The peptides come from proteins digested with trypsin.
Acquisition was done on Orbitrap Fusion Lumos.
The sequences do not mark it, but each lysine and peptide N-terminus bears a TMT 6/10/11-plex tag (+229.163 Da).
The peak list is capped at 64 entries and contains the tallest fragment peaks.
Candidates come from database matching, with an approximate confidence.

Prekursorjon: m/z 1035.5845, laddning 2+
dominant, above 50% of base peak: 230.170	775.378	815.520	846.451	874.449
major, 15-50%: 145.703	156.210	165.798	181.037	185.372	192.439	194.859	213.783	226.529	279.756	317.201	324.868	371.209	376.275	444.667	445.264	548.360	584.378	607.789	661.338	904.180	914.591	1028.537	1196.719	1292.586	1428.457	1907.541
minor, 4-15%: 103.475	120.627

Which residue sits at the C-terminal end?
It is lysine (K).

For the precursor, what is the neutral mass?
Evaluating 2 × (m/z − 1.00728) gives 2069.154 Da.

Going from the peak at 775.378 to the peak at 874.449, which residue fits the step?
The spacing of 99.071 matches valine (V), whose residue mass is 99.068.

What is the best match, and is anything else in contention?
SQSEGGVPGQVGPLTAK, probability 99%

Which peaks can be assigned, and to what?
376.275: y1 +K
548.360: y3 +TA
815.520: y6 +GPL
914.591: y7 +V
1196.719: y10 +PGQ
317.201: b1 +S
445.264: b2 +Q
661.338: b4 +SE
775.378: b6 +GG
874.449: b7 +V
1028.537: b9 +PG
846.451: a7
230.170: intact tag